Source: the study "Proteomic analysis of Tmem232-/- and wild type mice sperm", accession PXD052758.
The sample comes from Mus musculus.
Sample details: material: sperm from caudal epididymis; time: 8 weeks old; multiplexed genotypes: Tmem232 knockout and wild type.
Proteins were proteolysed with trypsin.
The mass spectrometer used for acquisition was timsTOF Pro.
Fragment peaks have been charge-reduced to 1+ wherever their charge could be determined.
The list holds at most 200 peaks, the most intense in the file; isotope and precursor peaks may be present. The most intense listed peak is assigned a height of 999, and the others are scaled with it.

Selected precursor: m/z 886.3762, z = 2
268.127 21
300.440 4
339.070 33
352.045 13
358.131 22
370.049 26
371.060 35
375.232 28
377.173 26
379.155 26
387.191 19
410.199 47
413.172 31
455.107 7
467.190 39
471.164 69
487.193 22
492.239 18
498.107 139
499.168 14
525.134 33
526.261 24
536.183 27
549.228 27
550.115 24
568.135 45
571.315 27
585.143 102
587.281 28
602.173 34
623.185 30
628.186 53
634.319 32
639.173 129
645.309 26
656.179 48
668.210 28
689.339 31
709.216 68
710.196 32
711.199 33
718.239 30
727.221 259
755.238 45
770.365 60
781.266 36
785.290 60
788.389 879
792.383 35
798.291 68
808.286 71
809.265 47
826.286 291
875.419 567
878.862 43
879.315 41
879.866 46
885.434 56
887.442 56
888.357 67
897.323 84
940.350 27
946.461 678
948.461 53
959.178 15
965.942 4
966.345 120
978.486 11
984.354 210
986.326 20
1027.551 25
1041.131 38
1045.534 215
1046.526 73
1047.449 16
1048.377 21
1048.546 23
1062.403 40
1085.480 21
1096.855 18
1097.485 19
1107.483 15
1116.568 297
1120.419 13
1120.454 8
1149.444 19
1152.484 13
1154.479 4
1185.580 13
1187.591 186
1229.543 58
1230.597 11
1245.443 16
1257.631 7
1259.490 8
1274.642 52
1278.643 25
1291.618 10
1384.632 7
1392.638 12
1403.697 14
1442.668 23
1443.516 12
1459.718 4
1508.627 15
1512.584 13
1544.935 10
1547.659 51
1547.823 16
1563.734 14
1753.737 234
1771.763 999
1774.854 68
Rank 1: GYM[Oxidation]DEDGYFWFVAR
Assignment confidence: 0.60
Ion assignments: 645.31 -> y10++, 709.22 -> b6-H2O, 727.22 -> b6, 1045.53 -> y8